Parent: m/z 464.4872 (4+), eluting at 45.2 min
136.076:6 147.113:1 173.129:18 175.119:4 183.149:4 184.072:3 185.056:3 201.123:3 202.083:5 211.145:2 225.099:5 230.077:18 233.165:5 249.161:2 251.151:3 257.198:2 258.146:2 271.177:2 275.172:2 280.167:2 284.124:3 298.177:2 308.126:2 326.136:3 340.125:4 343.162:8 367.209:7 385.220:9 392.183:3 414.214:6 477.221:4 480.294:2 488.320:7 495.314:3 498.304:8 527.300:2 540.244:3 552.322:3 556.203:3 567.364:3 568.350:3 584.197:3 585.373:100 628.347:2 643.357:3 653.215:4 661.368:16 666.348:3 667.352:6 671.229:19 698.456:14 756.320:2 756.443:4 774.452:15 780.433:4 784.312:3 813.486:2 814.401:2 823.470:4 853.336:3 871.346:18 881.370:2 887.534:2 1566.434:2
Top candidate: SLSHDSEDPLLYLHTK
Confidence: 99%
Mods: none
Bond coverage: 10 of 15
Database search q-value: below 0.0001
Assigned peaks: y1+ = 147.11 | y3+ = 385.22 | y4+ = 498.30 | y5+ = 661.37 | y6+ = 774.45 | y7+ = 887.53 | y9+++ = 367.21 | b2+ = 201.12 | b5+ = 540.24 | b7+ = 756.32 | b8+ = 871.35 | y4-H2O+ = 480.29 | y5-H2O+ = 643.36 | y6-H2O+ = 756.44 | b8-H2O+ = 853.34 | a2+ = 173.13 | internal SHD = 340.13 | internal YLH = 414.21 | internal LYLH = 527.30 | Y immonium = 136.08
Further peaks fit a co-eluting peptide: NDLPSIIR (2+, m/z 464.27): y1+ = 175.12 | b2+ = 230.08 | b3+ = 343.16 | y4+ = 488.32 | y5+ = 585.37 | y6+ = 698.46 | y7+ = 813.49

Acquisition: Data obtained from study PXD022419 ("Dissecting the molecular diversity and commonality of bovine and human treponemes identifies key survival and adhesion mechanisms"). The sample: organism: Treponema phagedenis; material: cell pellet. Digestion of the proteins employed trypsin. The instrument was Q Exactive.